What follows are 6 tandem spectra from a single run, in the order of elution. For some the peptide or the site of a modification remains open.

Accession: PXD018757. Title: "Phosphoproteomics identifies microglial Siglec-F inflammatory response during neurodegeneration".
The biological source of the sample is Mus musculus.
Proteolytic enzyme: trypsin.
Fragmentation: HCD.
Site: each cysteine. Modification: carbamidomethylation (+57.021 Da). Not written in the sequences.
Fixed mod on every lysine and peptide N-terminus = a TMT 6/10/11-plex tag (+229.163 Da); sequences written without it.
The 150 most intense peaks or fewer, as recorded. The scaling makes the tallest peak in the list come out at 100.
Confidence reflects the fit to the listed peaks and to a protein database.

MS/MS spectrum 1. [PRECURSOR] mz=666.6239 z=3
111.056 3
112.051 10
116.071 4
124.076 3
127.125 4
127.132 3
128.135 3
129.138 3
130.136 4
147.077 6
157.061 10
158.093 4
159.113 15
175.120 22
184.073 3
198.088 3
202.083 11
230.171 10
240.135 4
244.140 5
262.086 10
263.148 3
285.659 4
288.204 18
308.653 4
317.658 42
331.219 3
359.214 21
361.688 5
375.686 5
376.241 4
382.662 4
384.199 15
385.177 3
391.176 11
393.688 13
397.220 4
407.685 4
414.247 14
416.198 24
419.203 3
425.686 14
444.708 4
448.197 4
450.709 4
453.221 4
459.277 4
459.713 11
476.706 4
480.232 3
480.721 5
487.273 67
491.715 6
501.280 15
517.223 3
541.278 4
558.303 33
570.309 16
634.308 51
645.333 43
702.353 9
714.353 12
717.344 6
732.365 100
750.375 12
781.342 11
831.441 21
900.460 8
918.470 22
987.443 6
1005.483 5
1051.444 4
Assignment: EQM(+15.99)M(+15.99)NSSVSSGSGS(+79.97)LR (95%)
Elemental formula: C71[13C]4H130N22[15N]O34PS2
Calculated monoisotopic mass: 1996.8434 Da
Fragment ions: 127.125 -> reporter | 127.132 -> reporter | 128.135 -> reporter | 129.138 -> reporter | 130.136 -> reporter | 158.093 -> y(1)-NH3 | 175.120 -> y(1) | 184.073 -> internal-NS-H2O | 202.083 -> internal-NS | 230.171 -> intact tag | 262.086 -> internal-M(+15.99)N | 288.204 -> y(2) | 331.219 -> a(1) | 359.214 -> b(1) | 414.247 -> y(4)-H3PO4 | 459.277 -> a(2) | 487.273 -> b(2) | 501.280 -> y(5)-H3PO4 | 558.303 -> y(6)-H3PO4 | 570.309 -> b(3)-CH4SO | 634.308 -> b(3) | 645.333 -> y(7)-H3PO4 | 717.344 -> b(4)-CH4SO | 732.365 -> y(8)-H3PO4 | 781.342 -> b(4) | 831.441 -> y(9)-H3PO4 | 918.470 -> y(10)-H3PO4 | 1051.444 -> b(7)-H2O

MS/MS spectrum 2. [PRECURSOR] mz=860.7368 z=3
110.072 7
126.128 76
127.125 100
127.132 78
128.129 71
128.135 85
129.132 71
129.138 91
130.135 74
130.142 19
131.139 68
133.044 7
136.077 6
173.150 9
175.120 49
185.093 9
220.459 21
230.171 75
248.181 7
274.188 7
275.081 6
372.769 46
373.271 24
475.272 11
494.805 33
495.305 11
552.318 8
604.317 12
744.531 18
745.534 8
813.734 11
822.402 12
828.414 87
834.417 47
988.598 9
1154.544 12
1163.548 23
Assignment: GSTES(+79.97)CNTTTEDEDLKVR (40%) / GSTESCNT(+79.97)TTEDEDLKVR (15%) / GSTESCNTT(+79.97)TEDEDLKVR (15%) / GSTESCNTTT(+79.97)EDEDLKVR (15%)
Positional isomers that this scan does not fully resolve.
Fragment ions (top candidate): 126.128 -> reporter | 127.125 -> reporter | 127.132 -> reporter | 128.129 -> reporter | 128.135 -> reporter | 129.132 -> reporter | 129.138 -> reporter | 130.135 -> reporter | 130.142 -> reporter | 131.139 -> reporter | 133.044 -> C(cam) immonium | 175.120 -> y(1) | 230.171 -> intact tag | 274.188 -> y(2) | 372.769 -> y(4)++ | 373.271 -> y(4)++ isotope | 475.272 -> b(3) | 494.805 -> y(6)++ | 495.305 -> y(6)++ isotope | 552.318 -> y(7)++ | 604.317 -> b(4) | 744.531 -> y(4) | 745.534 -> y(4) isotope | 988.598 -> y(6)

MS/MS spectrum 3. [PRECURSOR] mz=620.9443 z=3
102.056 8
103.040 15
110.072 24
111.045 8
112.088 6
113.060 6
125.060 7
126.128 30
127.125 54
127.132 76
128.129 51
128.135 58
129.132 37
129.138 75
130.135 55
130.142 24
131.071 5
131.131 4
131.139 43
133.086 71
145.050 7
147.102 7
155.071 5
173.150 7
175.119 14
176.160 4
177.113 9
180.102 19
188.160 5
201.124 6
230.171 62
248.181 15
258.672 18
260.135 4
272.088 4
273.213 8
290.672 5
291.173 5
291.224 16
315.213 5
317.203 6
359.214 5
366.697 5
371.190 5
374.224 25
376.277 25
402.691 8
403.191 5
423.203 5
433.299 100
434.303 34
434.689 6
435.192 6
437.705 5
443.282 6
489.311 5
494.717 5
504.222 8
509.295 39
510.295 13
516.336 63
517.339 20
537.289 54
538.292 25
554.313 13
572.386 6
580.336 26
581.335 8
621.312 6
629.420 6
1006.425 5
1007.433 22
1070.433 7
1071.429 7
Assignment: SGYM(+15.99)S(+79.97)DSDLM(+15.99)GK (85%) / SGYM(+15.99)SDS(+79.97)DLM(+15.99)GK (10%)
Positional isomers that this scan does not fully resolve.
Elemental formula: C68[13C]8H124N15[15N]2O30PS2
Calculated monoisotopic mass: 1859.8088 Da
Fragment ions (top candidate): 126.128 -> reporter | 127.125 -> reporter | 127.132 -> reporter | 128.129 -> reporter | 128.135 -> reporter | 129.132 -> reporter | 129.138 -> reporter | 130.135 -> reporter | 130.142 -> reporter | 131.131 -> reporter | 131.139 -> reporter | 230.171 -> intact tag | 258.672 -> y(3)-CH4SO++ | 290.672 -> y(3)++ | 317.203 -> b(1) | 374.224 -> b(2) | 376.277 -> y(1) | 433.299 -> y(2) | 434.303 -> y(2) isotope | 509.295 -> a(3) | 510.295 -> a(3) isotope | 516.336 -> y(3)-CH4SO | 517.339 -> y(3)-CH4SO isotope | 537.289 -> b(3) | 538.292 -> b(3) isotope | 580.336 -> y(3) | 581.335 -> y(3) isotope | 629.420 -> y(4)-CH4SO | 1070.433 -> b(8)-H3PO4 | 1071.429 -> b(8)-H3PO4 isotope

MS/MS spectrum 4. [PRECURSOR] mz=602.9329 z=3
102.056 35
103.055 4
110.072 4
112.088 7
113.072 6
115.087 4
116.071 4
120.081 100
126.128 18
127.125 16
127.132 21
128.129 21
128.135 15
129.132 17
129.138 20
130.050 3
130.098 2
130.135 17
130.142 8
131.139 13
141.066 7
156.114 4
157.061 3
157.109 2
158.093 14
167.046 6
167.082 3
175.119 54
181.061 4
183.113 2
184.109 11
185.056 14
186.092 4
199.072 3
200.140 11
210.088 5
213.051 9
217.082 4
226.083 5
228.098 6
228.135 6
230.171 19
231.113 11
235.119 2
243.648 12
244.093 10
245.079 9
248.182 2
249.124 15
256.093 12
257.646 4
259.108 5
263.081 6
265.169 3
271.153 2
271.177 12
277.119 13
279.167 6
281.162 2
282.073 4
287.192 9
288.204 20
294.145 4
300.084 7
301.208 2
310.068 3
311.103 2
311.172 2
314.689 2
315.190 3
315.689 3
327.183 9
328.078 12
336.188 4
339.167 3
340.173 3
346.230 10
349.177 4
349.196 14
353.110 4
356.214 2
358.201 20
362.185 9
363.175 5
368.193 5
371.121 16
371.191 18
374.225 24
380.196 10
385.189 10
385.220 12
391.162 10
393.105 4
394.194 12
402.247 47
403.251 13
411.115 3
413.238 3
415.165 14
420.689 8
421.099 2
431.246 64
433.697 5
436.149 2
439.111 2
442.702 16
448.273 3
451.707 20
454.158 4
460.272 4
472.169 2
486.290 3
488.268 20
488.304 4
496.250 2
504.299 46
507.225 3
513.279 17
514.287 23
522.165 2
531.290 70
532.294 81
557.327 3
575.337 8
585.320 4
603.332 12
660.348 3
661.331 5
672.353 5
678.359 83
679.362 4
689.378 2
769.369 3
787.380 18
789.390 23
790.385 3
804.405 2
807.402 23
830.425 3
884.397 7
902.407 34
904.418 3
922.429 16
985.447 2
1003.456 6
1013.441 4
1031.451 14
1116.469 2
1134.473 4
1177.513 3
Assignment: GSGTAS(+79.97)DDEFENLR (95%)
Elemental formula: C68[13C]4H113N19[15N]O32P
Calculated monoisotopic mass: 1805.7672 Da
Fragment ions: 102.056 -> E immonium | 112.088 -> R-NH3 immonium | 120.081 -> F immonium | 126.128 -> reporter | 127.125 -> reporter | 127.132 -> reporter | 128.129 -> reporter | 128.135 -> reporter | 129.132 -> reporter | 129.138 -> reporter | 130.135 -> reporter | 130.142 -> reporter | 131.139 -> reporter | 157.109 -> y(1)-H2O | 158.093 -> y(1)-NH3 | 175.119 -> y(1) | 200.140 -> internal-NL-CO | 217.082 -> internal-DE-CO | 226.083 -> internal-EN-H2O | 228.135 -> internal-NL | 230.171 -> intact tag | 244.093 -> internal-EN | 245.079 -> internal-DE | 249.124 -> internal-EF-CO | 259.108 -> internal-EF-H2O | 271.177 -> y(2)-NH3 | 277.119 -> internal-EF | 287.192 -> b(1) | 288.204 -> y(2) | 346.230 -> a(2) | 356.214 -> b(2)-H2O | 374.225 -> b(2) | 385.220 -> y(3)-NH3 | 391.162 -> internal-FEN | 402.247 -> y(3) | 403.251 -> y(3) isotope | 413.238 -> b(3)-H2O | 431.246 -> b(3) | 504.299 -> a(4) | 513.279 -> y(4)-H2O | 514.287 -> b(4)-H2O | 531.290 -> y(4) | 532.294 -> b(4) | 585.320 -> b(5)-H2O | 660.348 -> y(5)-H2O | 661.331 -> y(5)-NH3 | 672.353 -> b(6)-H3PO4 | 678.359 -> y(5) | 679.362 -> y(5) isotope | 787.380 -> b(7)-H3PO4 | 789.390 -> y(6)-H2O | 807.402 -> y(6) | 902.407 -> b(8)-H3PO4 | 904.418 -> y(7)-H2O | 922.429 -> y(7) | 1031.451 -> b(9)-H3PO4 | 1177.513 -> y(10)-H3PO4

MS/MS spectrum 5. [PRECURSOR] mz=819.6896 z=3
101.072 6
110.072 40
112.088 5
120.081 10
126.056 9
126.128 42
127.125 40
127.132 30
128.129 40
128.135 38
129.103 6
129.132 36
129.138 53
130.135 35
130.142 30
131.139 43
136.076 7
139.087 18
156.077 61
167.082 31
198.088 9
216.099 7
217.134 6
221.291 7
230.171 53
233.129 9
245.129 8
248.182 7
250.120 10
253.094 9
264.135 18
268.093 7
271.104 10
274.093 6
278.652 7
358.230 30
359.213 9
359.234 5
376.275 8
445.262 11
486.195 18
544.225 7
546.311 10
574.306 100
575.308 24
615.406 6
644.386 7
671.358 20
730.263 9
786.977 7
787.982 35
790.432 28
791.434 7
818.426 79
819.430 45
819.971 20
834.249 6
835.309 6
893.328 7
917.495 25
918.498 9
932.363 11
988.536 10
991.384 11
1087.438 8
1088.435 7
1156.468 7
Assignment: QSEPFVASQS(+79.97)PPYEDGSADH (75%) / QSEPFVAS(+79.97)QSPPYEDGSADH (25%)
Positional isomers that this scan does not fully resolve.
Fragment ions (top candidate): 101.072 -> Q immonium | 110.072 -> H immonium | 120.081 -> F immonium | 126.128 -> reporter | 127.125 -> reporter | 127.132 -> reporter | 128.129 -> reporter | 128.135 -> reporter | 129.132 -> reporter | 129.138 -> reporter | 130.135 -> reporter | 130.142 -> reporter | 131.139 -> reporter | 136.076 -> Y immonium | 156.077 -> y(1) | 198.088 -> internal-SQ-H2O | 216.099 -> internal-SQ | 217.134 -> internal-PF-CO | 230.171 -> intact tag | 245.129 -> internal-PF | 253.094 -> y(2)-H2O | 271.104 -> y(2) | 358.230 -> b(1) | 359.234 -> b(1) isotope | 445.262 -> b(2) | 486.195 -> y(5) | 544.225 -> y(10)++ | 546.311 -> a(3) | 574.306 -> b(3) | 575.308 -> b(3) isotope | 671.358 -> b(4) | 730.263 -> y(7) | 893.328 -> y(8) | 917.495 -> b(6) | 918.498 -> b(6) isotope | 988.536 -> b(7) | 1087.438 -> y(10) | 1088.435 -> y(10) isotope | 1156.468 -> y(11)-H3PO4

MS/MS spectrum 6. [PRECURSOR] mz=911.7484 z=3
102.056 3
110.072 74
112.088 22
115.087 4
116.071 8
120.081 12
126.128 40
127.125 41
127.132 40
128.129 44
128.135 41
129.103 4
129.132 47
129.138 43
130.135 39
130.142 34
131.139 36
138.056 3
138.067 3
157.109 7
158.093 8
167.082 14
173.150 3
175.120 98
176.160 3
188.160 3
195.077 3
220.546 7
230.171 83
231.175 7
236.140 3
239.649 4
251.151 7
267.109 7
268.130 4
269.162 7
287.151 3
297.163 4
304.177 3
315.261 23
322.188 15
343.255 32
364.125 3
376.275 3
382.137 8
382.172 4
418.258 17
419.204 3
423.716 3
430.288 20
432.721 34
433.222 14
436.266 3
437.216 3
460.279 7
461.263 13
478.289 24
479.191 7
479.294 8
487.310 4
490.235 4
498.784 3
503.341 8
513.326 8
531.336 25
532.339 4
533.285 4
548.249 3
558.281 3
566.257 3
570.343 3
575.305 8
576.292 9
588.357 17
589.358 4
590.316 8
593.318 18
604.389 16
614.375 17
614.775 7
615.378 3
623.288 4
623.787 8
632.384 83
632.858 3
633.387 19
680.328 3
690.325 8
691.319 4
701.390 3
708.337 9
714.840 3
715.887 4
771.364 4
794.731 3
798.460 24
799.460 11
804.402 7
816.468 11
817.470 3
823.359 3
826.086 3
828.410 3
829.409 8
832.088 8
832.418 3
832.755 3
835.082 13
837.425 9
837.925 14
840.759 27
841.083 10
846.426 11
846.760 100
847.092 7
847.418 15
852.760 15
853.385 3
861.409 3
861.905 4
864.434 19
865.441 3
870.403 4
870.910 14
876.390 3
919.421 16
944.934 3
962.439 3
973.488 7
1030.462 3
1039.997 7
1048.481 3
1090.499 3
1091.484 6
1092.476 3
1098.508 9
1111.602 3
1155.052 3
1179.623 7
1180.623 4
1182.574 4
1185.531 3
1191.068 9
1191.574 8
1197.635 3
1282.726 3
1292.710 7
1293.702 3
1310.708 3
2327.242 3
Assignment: LSTTPSPT(+79.97)NS(+79.97)LHEDGVDDFRR (55%) / LSTTPS(+79.97)PTNS(+79.97)LHEDGVDDFRR (35%)
Positional isomers that this scan does not fully resolve.
Fragment ions (top candidate): 102.056 -> E immonium | 110.072 -> H immonium | 112.088 -> R-NH3 immonium | 120.081 -> F immonium | 126.128 -> reporter | 127.125 -> reporter | 127.132 -> reporter | 128.129 -> reporter | 128.135 -> reporter | 129.132 -> reporter | 129.138 -> reporter | 130.135 -> reporter | 130.142 -> reporter | 131.139 -> reporter | 157.109 -> y(1)-H2O | 158.093 -> y(1)-NH3 | 175.120 -> y(1) | 230.171 -> intact tag | 231.175 -> intact tag isotope | 239.649 -> y(3)++ | 251.151 -> internal-LH | 267.109 -> internal-HE | 297.163 -> y(4)++ | 304.177 -> internal-FR | 315.261 -> a(1) | 343.255 -> b(1) | 364.125 -> internal-HED-H2O | 382.137 -> internal-HED | 419.204 -> internal-DFR | 423.716 -> y(7)-H2O++ | 430.288 -> b(2) | 432.721 -> y(7)++ | 433.222 -> y(7)++ isotope | 460.279 -> y(3)-H2O | 461.263 -> y(3)-NH3 | 478.289 -> y(3) | 479.294 -> y(3) isotope | 490.235 -> y(8)++ | 503.341 -> a(3) | 513.326 -> b(3)-H2O | 531.336 -> b(3) | 532.339 -> b(3) isotope | 575.305 -> y(4)-H2O | 576.292 -> y(4)-NH3 | 593.318 -> y(4) | 604.389 -> a(4) | 614.375 -> b(4)-H2O | 614.775 -> y(10)-NH3++ | 615.378 -> b(4)-H2O isotope | 623.288 -> y(10)++ | 632.384 -> b(4) | 633.387 -> b(4) isotope | 691.319 -> y(5)-NH3 | 771.364 -> y(13)-H3PO4++ | 798.460 -> b(6)-H2O | 799.460 -> b(6)-H2O isotope | 816.468 -> b(6) | 817.470 -> b(6) isotope | 846.426 -> y(7)-H2O | 864.434 -> y(7) | 865.441 -> y(7) isotope | 962.439 -> y(8)-NH3 | 1090.499 -> y(9)-H2O | 1091.484 -> y(9)-NH3